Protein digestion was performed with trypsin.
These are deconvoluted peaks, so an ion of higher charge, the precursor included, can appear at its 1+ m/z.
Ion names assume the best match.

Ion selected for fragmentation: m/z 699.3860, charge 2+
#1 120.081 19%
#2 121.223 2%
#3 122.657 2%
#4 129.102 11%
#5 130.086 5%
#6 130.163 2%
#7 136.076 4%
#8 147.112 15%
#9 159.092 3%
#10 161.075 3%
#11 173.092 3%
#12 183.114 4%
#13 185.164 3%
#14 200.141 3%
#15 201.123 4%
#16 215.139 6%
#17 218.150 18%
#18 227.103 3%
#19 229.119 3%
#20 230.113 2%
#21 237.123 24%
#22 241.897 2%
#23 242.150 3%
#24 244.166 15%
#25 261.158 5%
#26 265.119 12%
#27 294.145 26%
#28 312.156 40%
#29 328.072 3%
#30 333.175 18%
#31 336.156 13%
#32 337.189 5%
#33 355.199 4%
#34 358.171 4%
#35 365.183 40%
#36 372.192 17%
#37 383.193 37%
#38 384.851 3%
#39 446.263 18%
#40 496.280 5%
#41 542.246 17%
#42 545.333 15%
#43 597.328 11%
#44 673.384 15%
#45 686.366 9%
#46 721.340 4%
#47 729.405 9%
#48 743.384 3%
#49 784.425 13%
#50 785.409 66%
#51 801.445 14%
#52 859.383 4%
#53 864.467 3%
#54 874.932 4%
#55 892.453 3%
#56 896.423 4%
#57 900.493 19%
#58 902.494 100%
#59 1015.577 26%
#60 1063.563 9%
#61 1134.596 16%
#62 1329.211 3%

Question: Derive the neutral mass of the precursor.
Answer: (m/z − 1.00728) × 2 = 1396.757 Da.

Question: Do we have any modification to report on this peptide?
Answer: Yep: cyclisation to pyroglutamate on the N-terminus.

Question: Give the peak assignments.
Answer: 147.112 is y1, 218.150 is y2, 333.175 is y3, 446.263 is y4, 545.333 is y5, 673.384 is y6, 801.445 is y7, 902.494 is y8, 1015.577 is y9, 312.156 is b3, 383.193 is b4, 496.280 is b5, 597.328 is b6, 129.102 is y1-18, 130.086 is y1-17, 200.141 is y2-18, 201.123 is y2-17, 784.425 is y7-17, 294.145 is b3-18, 365.183 is b4-18, 183.114 is a2, 355.199 is a4, 173.092 is internal TA, 215.139 is internal LT, 229.119 is internal LD, 230.113 is internal TQ, 358.171 is internal TQQ

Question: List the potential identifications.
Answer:
* [Gln->pyro-Glu]-QVTALTQQVLDAK [0.99]

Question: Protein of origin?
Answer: Myosin heavy chain, non-muscle isoform X1 (LOC113492215, A0A7E5VAS2, Trichoplusia ni), residues 1362 to 1374.

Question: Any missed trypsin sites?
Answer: No, none.

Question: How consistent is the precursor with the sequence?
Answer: From the calculated m/z, 699.3854, an error of +0.9 ppm follows.